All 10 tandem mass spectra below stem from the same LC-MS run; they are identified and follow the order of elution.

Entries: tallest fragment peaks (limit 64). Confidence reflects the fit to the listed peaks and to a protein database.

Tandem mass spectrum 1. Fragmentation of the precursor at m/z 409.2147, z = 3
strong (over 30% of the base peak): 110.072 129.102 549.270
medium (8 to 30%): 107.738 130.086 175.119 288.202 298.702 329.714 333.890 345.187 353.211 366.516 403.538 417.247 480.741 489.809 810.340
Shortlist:
1) KHEREEELR [firm, 99%]
Elemental formula: C50H84N18O18 | Precursor error: +1.0 ppm | Bonds covered: 5 of 8 | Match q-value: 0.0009 | Protein's organism: Aspergillus brasiliensis
Explained peaks: 549.270: y8++, 110.072: H immonium, 366.516: y8+++, 288.202: y2, 175.119: y1, 480.741: y7++, 403.538: parent-NH3+++, 417.247: y3

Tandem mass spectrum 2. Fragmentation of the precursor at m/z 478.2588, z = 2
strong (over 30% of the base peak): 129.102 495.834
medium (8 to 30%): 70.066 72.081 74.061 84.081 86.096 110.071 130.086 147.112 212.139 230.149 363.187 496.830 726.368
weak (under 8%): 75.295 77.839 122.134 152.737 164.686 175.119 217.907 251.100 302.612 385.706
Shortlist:
1) TKSYLSEK [good, 90%]
Elemental formula: C42H70N10O15 | Precursor error: +0.9 ppm | Bonds covered: 3 of 7 | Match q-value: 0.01 | Protein's organism: Aspergillus brasiliensis
Explained peaks: 129.102: y1-H2O, 726.368: y6, 84.081: K-NH3 immonium, 147.112: y1, 86.096: L/I immonium, 230.149: b2, 130.086: y1-NH3, 363.187: y3, 74.061: a1, 212.139: b2-H2O

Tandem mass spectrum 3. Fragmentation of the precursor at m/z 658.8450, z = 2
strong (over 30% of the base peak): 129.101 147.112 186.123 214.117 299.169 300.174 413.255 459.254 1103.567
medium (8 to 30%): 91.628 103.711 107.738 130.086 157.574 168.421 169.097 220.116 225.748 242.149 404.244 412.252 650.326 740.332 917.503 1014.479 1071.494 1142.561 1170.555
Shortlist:
1) NVADLRDETGVK [firm, 99%]
Elemental formula: C54H93N17O21 | Precursor error: +1.7 ppm | Bonds covered: 6 of 11 | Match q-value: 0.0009 | Protein's organism: Aspergillus brasiliensis
Explained peaks: 186.123: a2, 147.112: y1, 129.101: y1-H2O, 1103.567: y10, 214.117: b2, 459.254: y8++, 1071.494: b10, 130.086: y1-NH3, 917.503: y8, 1170.555: b11, 650.326: parent-NH3++, 404.244: y4, 1014.479: b9

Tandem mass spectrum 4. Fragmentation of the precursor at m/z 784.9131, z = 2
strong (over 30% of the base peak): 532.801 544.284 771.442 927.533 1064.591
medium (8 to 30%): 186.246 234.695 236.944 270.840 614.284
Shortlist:
1) FLDEHGVKVPQGSR [good, 90%]
Elemental formula: C69H109N21O21 | Precursor error: +0.6 ppm | Bonds covered: 4 of 13 | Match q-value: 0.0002 | Protein's organism: Aspergillus brasiliensis
Explained peaks: 927.533: y9, 544.284: y5, 771.442: y7, 532.801: y10++, 1064.591: y10

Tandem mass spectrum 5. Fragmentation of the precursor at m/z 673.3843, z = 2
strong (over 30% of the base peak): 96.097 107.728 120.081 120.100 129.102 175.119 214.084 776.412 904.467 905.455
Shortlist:
1) KSILQAAAVSMAR [good, 90%]
Elemental formula: C57H104N18O17S | Precursor error: -0.5 ppm | Bonds covered: 3 of 12 | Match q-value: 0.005 | Protein's organism: Aspergillus brasiliensis
Explained peaks: 904.467: y9, 776.412: y8, 175.119: y1

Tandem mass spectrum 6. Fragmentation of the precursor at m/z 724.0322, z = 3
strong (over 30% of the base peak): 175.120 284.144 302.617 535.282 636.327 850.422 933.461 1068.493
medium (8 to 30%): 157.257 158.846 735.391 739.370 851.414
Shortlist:
1) KDYVILGGGQAAM(+15.99)DVTTTSAR [good, 90%]
Elemental formula: C91H152N26O33S | Precursor error: +0.5 ppm | Bonds covered: 6 of 20 | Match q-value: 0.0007 | Protein's organism: Aspergillus brasiliensis
Explained peaks: 636.327: y6, 850.422: y8, 535.282: y5, 175.120: y1, 1068.493: y10, 933.461: y9-CH4SO, 735.391: y7

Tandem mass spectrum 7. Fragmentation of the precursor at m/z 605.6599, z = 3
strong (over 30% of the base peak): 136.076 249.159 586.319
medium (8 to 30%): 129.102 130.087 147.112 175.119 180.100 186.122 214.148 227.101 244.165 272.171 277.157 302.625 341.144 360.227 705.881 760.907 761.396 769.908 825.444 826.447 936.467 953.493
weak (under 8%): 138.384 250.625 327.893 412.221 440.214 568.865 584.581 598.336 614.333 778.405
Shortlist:
1) YIQSEERLPIPENVK [good, 90%]
Elemental formula: C81H131N21O26 | Precursor error: +0.3 ppm | Bonds covered: 6 of 14 | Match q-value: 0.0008 | Protein's organism: Aspergillus brasiliensis
Explained peaks: 136.076: Y immonium, 249.159: a2, 586.319: y5, 761.396: y13-NH3++, 147.112: y1, 769.908: y13++, 705.881: y12++, 129.102: y1-H2O, 341.144: PEN internal, 826.447: y14++, 760.907: y13-H2O++, 360.227: y3, 277.157: b2, 130.087: y1-NH3, 227.101: PE internal, 440.214: PENV internal

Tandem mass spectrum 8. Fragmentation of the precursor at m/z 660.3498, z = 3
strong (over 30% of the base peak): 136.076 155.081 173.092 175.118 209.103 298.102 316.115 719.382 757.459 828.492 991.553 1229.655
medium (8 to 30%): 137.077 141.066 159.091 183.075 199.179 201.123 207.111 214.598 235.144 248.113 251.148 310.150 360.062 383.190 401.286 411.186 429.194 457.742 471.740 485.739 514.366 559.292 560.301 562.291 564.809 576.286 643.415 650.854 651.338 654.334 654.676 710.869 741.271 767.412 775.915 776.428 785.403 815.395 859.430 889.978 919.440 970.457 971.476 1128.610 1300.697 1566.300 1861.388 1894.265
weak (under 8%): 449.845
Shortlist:
1) EADLIHATHYANELLLR [firm, 99%]
Elemental formula: C88H139N25O27 | Precursor error: +0.2 ppm | Bonds covered: 14 of 16 | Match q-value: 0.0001 | Protein's organism: Aspergillus brasiliensis
Explained peaks: 136.076: Y immonium, 828.492: y7, 991.553: y8, 757.459: y6, 719.382: y12++, 173.092: a2, 298.102: b3-H2O, 1229.655: y10, 209.103: HA internal, 175.118: y1, 316.115: b3, 1128.610: y9, 183.075: b2-H2O, 654.676: parent-NH3+++, 564.809: y9++, 514.366: y4, 710.869: y12-NH3++, 1300.697: y11, 775.915: y13++, 650.854: y11++, 889.978: y15++, 485.739: b9-H2O++, 411.186: b4-H2O, 643.415: y5, 429.194: b4, 310.150: HAT internal, 401.286: y3, 654.334: parent-H2O+++, 767.412: y13-NH3++, 251.148: IH internal, 970.457: b9-H2O, 137.077: Y immonium isotope, 576.286: b10++

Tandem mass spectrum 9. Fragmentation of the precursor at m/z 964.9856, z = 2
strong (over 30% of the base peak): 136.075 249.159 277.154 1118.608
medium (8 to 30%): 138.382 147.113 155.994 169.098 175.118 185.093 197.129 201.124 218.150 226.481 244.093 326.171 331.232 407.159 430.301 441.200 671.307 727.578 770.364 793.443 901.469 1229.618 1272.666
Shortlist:
1) YLYDQQPDIDFTVLAK [good, 90%]
Elemental formula: C90H133N19O28 | Precursor error: -0.1 ppm | Bonds covered: 7 of 15 | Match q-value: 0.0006 | Protein's organism: Aspergillus brasiliensis
Explained peaks: 1118.608: y10, 136.075: Y immonium, 249.159: a2, 277.154: b2, 793.443: y7, 147.113: y1, 244.093: DQ internal, 331.232: y3, 441.200: PDID internal, 201.124: y2-NH3, 430.301: y4, 218.150: y2, 326.171: PDI internal

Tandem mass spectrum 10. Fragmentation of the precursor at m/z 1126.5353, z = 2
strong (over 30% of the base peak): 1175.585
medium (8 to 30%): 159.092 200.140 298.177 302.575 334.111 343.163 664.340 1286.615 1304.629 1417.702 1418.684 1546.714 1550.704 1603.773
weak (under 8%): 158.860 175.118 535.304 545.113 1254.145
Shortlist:
1) TTLWM(+15.99)GELEPWIDENFVR [good, 90%]
Elemental formula: C103H150N24O31S | Precursor error: -2.6 ppm | Bonds covered: 7 of 17 | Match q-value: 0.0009 | Protein's organism: Aspergillus brasiliensis
Explained peaks: 1175.585: y9, 1603.773: y13, 1417.702: y11, 1304.629: y10, 159.092: W immonium, 664.340: y5, 1286.615: y10-H2O, 298.177: b3-H2O, 175.118: y1, 535.304: y4

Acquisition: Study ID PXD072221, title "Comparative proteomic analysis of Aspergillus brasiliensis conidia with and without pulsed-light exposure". Taxon: Aspergillus brasiliensis CBS 101740. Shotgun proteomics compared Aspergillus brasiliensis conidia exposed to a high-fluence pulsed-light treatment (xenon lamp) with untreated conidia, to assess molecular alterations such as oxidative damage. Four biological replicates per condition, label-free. The sample: strain: CBS 101740; material: conidia; treatment: pulsed light; dose: 1.24 J/cm2. Digestion: trypsin. Spectrometer: Q Exactive HF.